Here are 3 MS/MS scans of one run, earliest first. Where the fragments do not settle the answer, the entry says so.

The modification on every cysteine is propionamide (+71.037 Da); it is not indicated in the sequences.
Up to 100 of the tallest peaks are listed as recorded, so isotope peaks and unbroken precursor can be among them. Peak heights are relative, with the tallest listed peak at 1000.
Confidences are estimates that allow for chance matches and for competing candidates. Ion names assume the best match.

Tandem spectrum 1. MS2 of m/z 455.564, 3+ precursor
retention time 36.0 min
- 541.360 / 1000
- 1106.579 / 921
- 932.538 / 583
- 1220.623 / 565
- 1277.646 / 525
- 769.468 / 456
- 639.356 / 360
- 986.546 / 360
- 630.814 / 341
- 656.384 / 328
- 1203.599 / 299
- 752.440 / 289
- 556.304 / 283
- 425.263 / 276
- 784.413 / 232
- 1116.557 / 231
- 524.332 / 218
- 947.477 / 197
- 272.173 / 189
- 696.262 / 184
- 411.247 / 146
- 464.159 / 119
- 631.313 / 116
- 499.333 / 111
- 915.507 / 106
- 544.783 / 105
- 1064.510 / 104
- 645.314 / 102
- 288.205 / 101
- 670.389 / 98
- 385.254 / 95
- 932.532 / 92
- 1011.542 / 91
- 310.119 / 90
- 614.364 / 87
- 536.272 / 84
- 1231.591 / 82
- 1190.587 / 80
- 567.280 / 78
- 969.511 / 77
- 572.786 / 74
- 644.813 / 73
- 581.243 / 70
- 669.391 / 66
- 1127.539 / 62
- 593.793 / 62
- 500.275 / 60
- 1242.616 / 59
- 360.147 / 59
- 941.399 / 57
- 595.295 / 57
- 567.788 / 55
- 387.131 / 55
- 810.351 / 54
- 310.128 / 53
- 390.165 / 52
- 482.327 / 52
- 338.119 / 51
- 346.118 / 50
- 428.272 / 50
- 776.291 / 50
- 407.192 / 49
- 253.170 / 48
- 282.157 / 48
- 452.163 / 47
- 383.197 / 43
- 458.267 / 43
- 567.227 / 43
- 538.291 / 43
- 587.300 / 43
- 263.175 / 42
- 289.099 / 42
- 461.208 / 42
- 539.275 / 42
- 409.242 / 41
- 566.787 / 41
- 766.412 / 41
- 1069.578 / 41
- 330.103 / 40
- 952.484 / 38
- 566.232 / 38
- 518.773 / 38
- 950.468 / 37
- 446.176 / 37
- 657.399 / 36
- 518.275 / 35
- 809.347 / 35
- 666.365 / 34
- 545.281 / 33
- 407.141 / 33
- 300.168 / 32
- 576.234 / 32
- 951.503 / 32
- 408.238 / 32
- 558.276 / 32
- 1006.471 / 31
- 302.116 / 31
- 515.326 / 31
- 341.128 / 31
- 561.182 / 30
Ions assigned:
  272.173 y2
  428.272 y3
  541.360 y4
  656.384 y5
  769.468 y6
  932.532 y7
  1106.579 y8
  1220.623 y9
  1277.646 y10
  411.247 y3-NH3
  524.332 y4-NH3
  639.356 y5-NH3
  752.440 y6-NH3
  915.507 y7-NH3
  544.783 y8-H2O++
  1203.599 y9-NH3
  630.814 y10-NH3++
  289.099 internal NC
  338.119 internal CY
  346.118 internal GNC
  452.163 internal NCY
  566.232 internal CYLD
  545.281 y8-H2O++ iso1
  631.313 y10-NH3++ iso1
Call: SGNCYLDIRPR (0.99)
Mods: only the fixed ones
Theoretical neutral mass: 1363.6667 Da
Explained intensity: 51%
Cleavages seen: 9 of 10
Species: Homo sapiens
Order not shown by the fragments: P10-R11

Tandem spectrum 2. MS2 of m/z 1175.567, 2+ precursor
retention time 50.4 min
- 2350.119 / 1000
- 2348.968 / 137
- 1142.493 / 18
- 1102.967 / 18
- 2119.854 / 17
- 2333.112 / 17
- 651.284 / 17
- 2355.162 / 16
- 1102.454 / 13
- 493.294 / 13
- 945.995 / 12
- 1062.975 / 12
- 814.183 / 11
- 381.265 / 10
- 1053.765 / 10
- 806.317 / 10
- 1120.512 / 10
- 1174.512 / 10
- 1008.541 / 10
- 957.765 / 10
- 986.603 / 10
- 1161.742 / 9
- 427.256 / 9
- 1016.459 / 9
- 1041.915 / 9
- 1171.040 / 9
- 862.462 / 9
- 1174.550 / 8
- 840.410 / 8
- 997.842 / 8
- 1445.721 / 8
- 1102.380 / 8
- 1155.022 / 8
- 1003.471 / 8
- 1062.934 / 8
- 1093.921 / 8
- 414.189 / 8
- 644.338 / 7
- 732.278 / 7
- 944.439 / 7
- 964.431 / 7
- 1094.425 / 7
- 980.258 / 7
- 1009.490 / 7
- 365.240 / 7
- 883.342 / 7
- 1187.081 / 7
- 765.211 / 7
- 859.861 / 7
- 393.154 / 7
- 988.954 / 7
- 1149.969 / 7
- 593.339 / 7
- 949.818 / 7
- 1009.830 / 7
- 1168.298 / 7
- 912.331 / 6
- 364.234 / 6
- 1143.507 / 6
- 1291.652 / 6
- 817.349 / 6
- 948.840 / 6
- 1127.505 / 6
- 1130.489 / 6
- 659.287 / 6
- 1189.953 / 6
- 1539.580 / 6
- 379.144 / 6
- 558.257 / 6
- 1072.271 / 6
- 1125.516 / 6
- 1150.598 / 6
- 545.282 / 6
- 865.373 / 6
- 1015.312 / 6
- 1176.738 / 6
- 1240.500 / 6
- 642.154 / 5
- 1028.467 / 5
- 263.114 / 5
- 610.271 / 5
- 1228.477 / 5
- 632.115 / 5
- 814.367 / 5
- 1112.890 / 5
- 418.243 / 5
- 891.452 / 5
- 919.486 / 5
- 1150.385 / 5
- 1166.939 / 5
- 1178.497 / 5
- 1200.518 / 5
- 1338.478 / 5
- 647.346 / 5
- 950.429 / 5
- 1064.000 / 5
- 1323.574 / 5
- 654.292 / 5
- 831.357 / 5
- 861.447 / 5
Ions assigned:
  651.284 y6
  364.234 b3
  593.339 b5
  1150.598 b10
  2350.119 precursor
Call: ILHQTQDSQVYWTVACGSSR (0.60)

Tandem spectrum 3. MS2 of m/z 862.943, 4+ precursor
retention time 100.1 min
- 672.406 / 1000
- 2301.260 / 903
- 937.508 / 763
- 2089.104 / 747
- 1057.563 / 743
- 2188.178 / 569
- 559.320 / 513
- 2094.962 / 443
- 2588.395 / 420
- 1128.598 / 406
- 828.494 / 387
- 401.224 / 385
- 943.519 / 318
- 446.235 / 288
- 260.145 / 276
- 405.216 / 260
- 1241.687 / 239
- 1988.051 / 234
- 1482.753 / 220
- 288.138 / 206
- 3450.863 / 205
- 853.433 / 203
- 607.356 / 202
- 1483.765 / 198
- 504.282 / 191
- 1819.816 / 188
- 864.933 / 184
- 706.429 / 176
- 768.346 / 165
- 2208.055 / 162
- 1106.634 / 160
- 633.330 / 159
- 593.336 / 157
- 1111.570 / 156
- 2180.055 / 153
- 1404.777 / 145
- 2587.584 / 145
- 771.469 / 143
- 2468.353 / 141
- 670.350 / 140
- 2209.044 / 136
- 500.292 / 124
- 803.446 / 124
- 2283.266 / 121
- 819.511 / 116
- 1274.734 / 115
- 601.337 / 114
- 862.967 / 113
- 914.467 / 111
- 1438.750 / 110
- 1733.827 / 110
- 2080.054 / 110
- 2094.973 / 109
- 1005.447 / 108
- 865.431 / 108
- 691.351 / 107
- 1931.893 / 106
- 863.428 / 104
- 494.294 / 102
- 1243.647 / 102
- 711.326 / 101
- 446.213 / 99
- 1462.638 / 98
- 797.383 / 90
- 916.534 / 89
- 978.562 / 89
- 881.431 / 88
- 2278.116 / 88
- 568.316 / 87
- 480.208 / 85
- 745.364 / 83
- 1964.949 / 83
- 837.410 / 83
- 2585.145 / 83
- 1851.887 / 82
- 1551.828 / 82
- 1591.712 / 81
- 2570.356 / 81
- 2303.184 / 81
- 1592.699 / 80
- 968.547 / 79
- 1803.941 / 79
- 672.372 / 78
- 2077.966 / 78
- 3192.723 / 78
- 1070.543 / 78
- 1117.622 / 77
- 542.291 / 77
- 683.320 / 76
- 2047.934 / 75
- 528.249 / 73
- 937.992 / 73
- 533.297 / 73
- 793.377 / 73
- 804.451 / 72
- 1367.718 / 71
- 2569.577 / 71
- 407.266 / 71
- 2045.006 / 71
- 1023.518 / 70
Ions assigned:
  446.235 y4
  559.320 y5
  672.406 y6
  771.469 y7
  828.494 y8
  943.519 y9
  1057.563 y10
  1128.598 y11
  1241.687 y12
  405.216 b3
  504.282 b4
  633.330 b5
  2094.962 b19
  2208.055 b20
  542.291 y5-NH3
  1111.570 y11-NH3
  2180.055 a20
  2209.044 b20 iso1
Call: LYQVEYAM[+15.9949]EAIGHAGTCLGILANDGVLLAAER (0.90)
Mods: oxidation on M8
Theoretical neutral mass: 3447.7167 Da
Explained intensity: 32%
Cleavages seen: 13 of 31
Species: Homo sapiens
Order not shown by the fragments: L1-Q3, Y6-G19, A29-R32

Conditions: organism=Homo sapiens. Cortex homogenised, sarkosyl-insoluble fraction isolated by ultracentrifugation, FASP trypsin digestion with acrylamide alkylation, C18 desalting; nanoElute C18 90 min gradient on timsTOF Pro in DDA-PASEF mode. Experimental condition: material: cerebral cortex; clinical group: chronic traumatic encephalopathy; extract: sarkosyl-insoluble fraction. enzyme=trypsin. The instrument in this experiment was timsTOF Pro.